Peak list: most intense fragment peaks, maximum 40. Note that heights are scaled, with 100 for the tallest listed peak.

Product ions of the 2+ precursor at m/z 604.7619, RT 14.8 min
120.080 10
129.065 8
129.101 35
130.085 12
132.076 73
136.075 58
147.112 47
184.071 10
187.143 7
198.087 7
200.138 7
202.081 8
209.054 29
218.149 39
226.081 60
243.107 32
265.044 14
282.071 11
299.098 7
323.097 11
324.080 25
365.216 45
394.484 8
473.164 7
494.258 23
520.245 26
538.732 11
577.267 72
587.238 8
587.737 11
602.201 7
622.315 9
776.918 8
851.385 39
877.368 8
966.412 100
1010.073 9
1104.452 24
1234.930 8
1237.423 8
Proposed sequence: NQDS(+27.99)NQEFAK
ID confidence: very likely
Modifications: formylation on S4 | Formula: C49H73N15O21 | Theoretical neutral mass: 1207.5105 Da | Share of listed intensity explained: 51% | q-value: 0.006 | From protein: Dolichyl-diphosphooligosaccharide--protein glycosyltransferase subunit WBP1 (WBP1, P33767) | Residues: 242-251 | Organism: Saccharomyces cerevisiae | Order taken from the database: N1-Q2
Fragment matches: F immonium 120.080, y1-18 129.101, y1-17 130.085, y1 147.112, y2-18 200.138, y2 218.149, b2-17 226.081, b2 243.107, y3 365.216, b4 473.164, y4 494.258, y9-18^2 538.732, y5 622.315, y7 851.385, y8 966.412

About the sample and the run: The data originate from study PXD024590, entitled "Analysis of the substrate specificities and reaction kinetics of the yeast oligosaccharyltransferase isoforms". Taxon: Saccharomyces cerevisiae. The peptides result from digestion with trypsin. Precursors were fragmented using HCD; instrument: Q Exactive.